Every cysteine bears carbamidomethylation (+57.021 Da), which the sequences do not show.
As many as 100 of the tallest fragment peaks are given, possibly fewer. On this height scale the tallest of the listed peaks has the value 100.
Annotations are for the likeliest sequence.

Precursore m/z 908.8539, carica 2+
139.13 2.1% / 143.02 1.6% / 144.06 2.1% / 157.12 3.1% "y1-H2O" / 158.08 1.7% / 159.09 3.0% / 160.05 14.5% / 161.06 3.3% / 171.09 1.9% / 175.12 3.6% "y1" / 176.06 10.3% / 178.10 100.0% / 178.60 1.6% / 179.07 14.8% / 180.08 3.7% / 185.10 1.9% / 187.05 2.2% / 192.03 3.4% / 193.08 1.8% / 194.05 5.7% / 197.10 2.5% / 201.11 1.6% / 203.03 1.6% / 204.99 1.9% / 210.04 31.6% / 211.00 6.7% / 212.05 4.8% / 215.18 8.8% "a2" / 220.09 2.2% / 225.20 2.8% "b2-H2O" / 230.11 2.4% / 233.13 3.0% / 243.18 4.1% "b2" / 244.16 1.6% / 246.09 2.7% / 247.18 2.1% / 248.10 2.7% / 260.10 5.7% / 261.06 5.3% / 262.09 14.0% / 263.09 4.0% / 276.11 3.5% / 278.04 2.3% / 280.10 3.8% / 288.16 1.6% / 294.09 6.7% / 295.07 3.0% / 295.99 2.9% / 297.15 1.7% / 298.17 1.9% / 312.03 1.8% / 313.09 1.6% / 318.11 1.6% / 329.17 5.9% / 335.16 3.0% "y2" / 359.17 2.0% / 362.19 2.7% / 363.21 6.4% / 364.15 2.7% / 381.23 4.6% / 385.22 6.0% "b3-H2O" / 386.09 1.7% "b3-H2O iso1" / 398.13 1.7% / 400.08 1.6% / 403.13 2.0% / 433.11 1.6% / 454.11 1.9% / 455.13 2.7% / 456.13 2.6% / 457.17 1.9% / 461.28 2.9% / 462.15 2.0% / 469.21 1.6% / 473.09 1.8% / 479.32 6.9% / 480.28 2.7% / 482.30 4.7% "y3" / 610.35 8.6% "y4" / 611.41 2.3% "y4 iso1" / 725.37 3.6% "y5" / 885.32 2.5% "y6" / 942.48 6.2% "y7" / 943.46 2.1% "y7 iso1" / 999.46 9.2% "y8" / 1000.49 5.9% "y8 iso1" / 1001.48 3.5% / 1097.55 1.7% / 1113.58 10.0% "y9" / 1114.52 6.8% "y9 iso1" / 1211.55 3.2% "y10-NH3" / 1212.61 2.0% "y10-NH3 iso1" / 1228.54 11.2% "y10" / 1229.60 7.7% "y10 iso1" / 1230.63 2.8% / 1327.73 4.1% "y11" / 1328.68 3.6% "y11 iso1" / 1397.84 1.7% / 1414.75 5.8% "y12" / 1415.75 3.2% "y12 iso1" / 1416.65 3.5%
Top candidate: ELCSVDNGGCDQFCR, probability 99%
Calculated mass: 1815.6975 Da
Error: -2.3 ppm
Share of listed intensity explained: 27%
Backbone bonds with an ion: 13 of 14
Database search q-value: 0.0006
Residues the ladder does not order: E1-L2

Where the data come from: The digestion used trypsin. Peptides were fragmented with HCD. MS2 resolution: low (0.5 m/z tolerance).